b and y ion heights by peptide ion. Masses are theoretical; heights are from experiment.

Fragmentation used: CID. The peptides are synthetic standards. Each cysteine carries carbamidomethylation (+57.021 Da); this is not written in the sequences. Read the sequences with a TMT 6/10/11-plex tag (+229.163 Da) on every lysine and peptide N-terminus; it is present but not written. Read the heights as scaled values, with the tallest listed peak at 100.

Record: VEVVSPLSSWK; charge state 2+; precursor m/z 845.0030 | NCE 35
329.239: 18 = b_1, 376.276: 23 = y_1, 458.281: 65 = b_2, 473.782: 2 = y_6++, 557.350: 62 = b_3, 562.355: 19 = y_2,
649.387: 16 = y_3, 656.418: 75 = b_4, 736.419: 23 = y_4, 743.450: 60 = b_5, 849.503: 2 = y_5, 946.556: 100 = y_6,
953.587: 12 = b_7, 1033.588: 99 = y_7, 1040.619: 11 = b_8, 1127.651: 7 = b_9, 1132.656: 63 = y_8, 1231.725: 34 = y_9,
1313.730: 6 = b_10, 1360.767: 39 = y_10

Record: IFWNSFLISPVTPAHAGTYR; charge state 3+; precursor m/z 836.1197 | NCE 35
248.629: 1 = y_4++, 284.148: 2 = y_5++, 343.254: 10 = b_1, 352.677: 7 = y_6++, 388.196: 4 = y_7++, 436.722: 9 = y_8++,
439.230: 5 = y_3, 487.246: 13 = y_9++, 490.323: 14 = b_2, 496.251: 9 = y_4, 536.780: 2 = y_10++, 567.289: 15 = y_5,
585.307: 49 = y_11++, 628.823: 41 = y_12++, 676.402: 13 = b_3, 685.365: 14 = y_13++, 704.347: 13 = y_6, 741.907: 10 = y_14++,
775.385: 10 = y_7, 790.445: 15 = b_4, 815.441: 81 = y_15++, 858.957: 5 = y_16++, 872.437: 78 = y_8, 877.477: 24 = b_5,
915.979: 14 = y_17++, 970.535: 7 = b_15++, 973.485: 38 = y_9, 1006.054: 6 = b_16++, 1009.018: 7 = y_18++, 1024.545: 49 = b_6,
1034.564: 3 = b_17++, 1072.553: 29 = y_10, 1082.552: 9 = y_19++, 1085.088: 3 = b_18++, 1137.629: 65 = b_7, 1166.620: 14 = b_19++,
1169.606: 100 = y_11, 1250.714: 33 = b_8, 1256.638: 50 = y_12, 1337.745: 34 = b_9, 1369.722: 12 = y_13, 1482.806: 1 = y_14,
1533.867: 1 = b_11, 1634.914: 3 = b_12

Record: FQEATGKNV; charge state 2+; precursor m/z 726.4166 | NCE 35
377.239: 16 = b_1, 505.297: 15 = b_2, 538.301: 2 = y_8++, 589.387: 5 = y_3, 610.856: 46 = b_7++, 634.340: 32 = b_3,
646.409: 21 = y_4, 667.877: 100 = b_8++, 705.377: 21 = b_4, 747.456: 17 = y_5, 806.425: 13 = b_5, 818.493: 34 = y_6,
863.446: 3 = b_6, 947.536: 24 = y_7, 1075.594: 23 = y_8

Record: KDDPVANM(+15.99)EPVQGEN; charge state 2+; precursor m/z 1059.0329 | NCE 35
447.183: 2 = y_4, 587.428: 4 = b_1, 599.845: 2 = b_7++, 643.305: 15 = y_6, 673.363: 2 = b_8++, 702.455: 28 = b_2,
737.884: 14 = b_9++, 772.347: 3 = y_7, 786.411: 5 = b_10++, 817.482: 100 = b_3, 835.945: 16 = b_11++, 899.974: 31 = b_12++,
914.535: 1 = b_4, 919.383: 2 = y_8, 928.485: 6 = b_13++, 993.006: 24 = b_14++, 1013.603: 20 = b_5, 1033.426: 5 = y_9,
1084.640: 12 = b_6, 1104.463: 4 = y_10, 1198.683: 8 = b_7, 1300.584: 26 = y_12, 1345.719: 5 = b_8, 1415.611: 5 = y_13,
1474.761: 21 = b_9, 1670.882: 3 = b_11

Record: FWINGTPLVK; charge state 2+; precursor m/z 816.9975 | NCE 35
376.276: 40 = y_1, 377.239: 33 = b_1, 475.344: 16 = y_2, 535.842: 3 = y_8++, 563.318: 48 = b_2, 588.428: 3 = y_3,
676.402: 37 = b_3, 685.481: 100 = y_4, 786.529: 14 = y_5, 790.445: 28 = b_4, 843.550: 24 = y_6, 847.466: 15 = b_5,
948.514: 54 = b_6, 957.593: 49 = y_7, 1070.677: 29 = y_8, 1158.651: 12 = b_8, 1256.756: 26 = y_9, 1257.719: 30 = b_9

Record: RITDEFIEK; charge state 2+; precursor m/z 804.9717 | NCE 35
376.276: 18 = y_1, 386.271: 6 = b_1, 499.355: 1 = b_2, 505.318: 9 = y_2, 600.403: 3 = b_3, 617.337: 6 = b_8++,
618.402: 8 = y_3, 715.430: 100 = b_4, 765.471: 16 = y_4, 844.473: 9 = b_5, 894.513: 87 = y_5, 991.541: 4 = b_6,
1009.540: 5 = y_6, 1104.625: 5 = b_7, 1110.588: 4 = y_7, 1223.672: 10 = y_8, 1233.668: 17 = b_8

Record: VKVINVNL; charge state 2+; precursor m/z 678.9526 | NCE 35
246.145: 1 = y_2, 329.239: 3 = b_1, 449.828: 11 = b_4++, 506.850: 31 = b_5++, 556.384: 57 = b_6++, 613.405: 100 = b_7++,
671.409: 6 = y_6, 686.497: 2 = b_2, 785.565: 4 = b_3, 898.649: 7 = b_4, 1012.692: 5 = b_5, 1028.667: 4 = y_7,
1111.760: 4 = b_6

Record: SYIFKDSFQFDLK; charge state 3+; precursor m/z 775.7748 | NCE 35
317.202: 3 = b_1, 376.276: 75 = y_1, 480.266: 4 = b_2, 489.360: 78 = y_2, 513.795: 6 = y_6++, 549.342: 6 = b_5++,
557.311: 7 = y_7++, 593.350: 9 = b_3, 604.387: 9 = y_3, 606.855: 99 = b_6++, 614.824: 3 = y_8++, 650.371: 13 = b_7++,
723.905: 28 = b_8++, 740.418: 10 = b_4, 751.455: 18 = y_4, 787.935: 19 = b_9++, 861.469: 16 = b_10++, 866.987: 16 = y_10++,
879.514: 12 = y_5, 918.982: 100 = b_11++, 923.529: 8 = y_11++, 975.524: 17 = b_12++, 1005.061: 8 = y_12++, 1026.582: 6 = y_6,
1113.614: 27 = y_7, 1212.703: 1 = b_6, 1228.641: 4 = y_8

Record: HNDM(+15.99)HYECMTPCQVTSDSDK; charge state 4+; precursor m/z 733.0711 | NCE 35
376.276: 40 = y_1, 390.700: 3 = y_5++, 441.224: 20 = y_6++, 490.759: 7 = y_7++, 491.303: 57 = y_2, 554.788: 10 = y_8++,
578.335: 73 = y_3, 586.753: 3 = b_7++, 596.299: 20 = b_3, 607.905: 17 = b_12+++, 650.592: 63 = b_13+++, 666.769: 3 = b_8++,
683.330: 10 = y_10++, 693.362: 63 = y_4, 717.297: 90 = b_15+++, 746.308: 7 = b_16+++, 778.662: 23 = y_17+++, 780.394: 57 = y_5,
782.813: 53 = b_10++, 784.650: 87 = b_17+++, 813.661: 100 = b_18+++, 831.339: 3 = b_11++, 852.003: 63 = b_19+++, 880.393: 3 = b_5,
881.441: 70 = y_6, 911.354: 33 = b_12++, 975.384: 77 = b_13++, 980.510: 7 = y_7, 1024.918: 97 = b_14++, 1075.442: 27 = b_15++,
1118.958: 3 = b_16++

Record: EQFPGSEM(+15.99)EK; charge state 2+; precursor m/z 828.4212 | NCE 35
359.213: 23 = b_1, 376.276: 28 = y_1, 487.271: 59 = b_2, 505.318: 8 = y_2, 511.755: 4 = y_7++, 585.289: 1 = y_8++,
634.340: 100 = b_3, 652.354: 13 = y_3, 731.393: 13 = b_4, 781.396: 9 = y_4, 788.414: 23 = b_5, 868.428: 3 = y_5,
875.446: 6 = b_6, 925.450: 7 = y_6, 1004.489: 25 = b_7, 1022.503: 88 = y_7, 1151.524: 4 = b_8, 1169.571: 15 = y_8,
1280.567: 15 = b_9, 1297.630: 8 = y_9